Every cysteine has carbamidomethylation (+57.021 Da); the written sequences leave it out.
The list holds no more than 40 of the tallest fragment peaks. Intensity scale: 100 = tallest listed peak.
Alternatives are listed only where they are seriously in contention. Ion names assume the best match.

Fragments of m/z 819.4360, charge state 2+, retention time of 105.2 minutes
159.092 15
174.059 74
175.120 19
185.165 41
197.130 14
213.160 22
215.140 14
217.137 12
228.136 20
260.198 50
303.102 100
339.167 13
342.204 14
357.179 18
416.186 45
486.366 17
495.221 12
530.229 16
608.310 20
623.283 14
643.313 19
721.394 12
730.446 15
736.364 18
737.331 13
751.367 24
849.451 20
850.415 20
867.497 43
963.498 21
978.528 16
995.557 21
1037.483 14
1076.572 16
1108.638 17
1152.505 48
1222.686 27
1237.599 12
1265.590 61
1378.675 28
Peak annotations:
174.059 → b1
228.136 → int. LN
260.198 → y2
303.102 → b2
339.167 → int. ELN-H2O
342.204 → int. DLL
357.179 → int. ELN
416.186 → b3
486.366 → y4
495.221 → int. HEDL
530.229 → b4
643.313 → b5
867.497 → y7
978.528 → y8-NH3
995.557 → y8
1037.483 → b8
1108.638 → y9
1152.505 → b9
1222.686 → y10
1237.599 → a10
1265.590 → b10
1378.675 → b11
Peptide matches:
- [Acetyl]-MELNLQHEDLLIK - almost certain, 99%
Elemental formula: C72H120N18O23S
Monoisotopic mass: 1636.8494 Da
Precursor mass error: +4.9 ppm
Bond coverage: 10 of 12
Source protein: UBA domain-containing protein (A0A8R1WH78)
Protein positions: 1-13
Order not shown by the fragments: H7-E8, I12-K13

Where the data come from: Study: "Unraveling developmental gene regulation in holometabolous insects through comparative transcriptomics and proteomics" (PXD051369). The sample is from Bombyx mori. Sample details: material: whole animal; time: pupa, day 3 post-pupation; stage: pupa. For digestion, trypsin was used. Measured on Orbitrap Exploris 480 (HCD).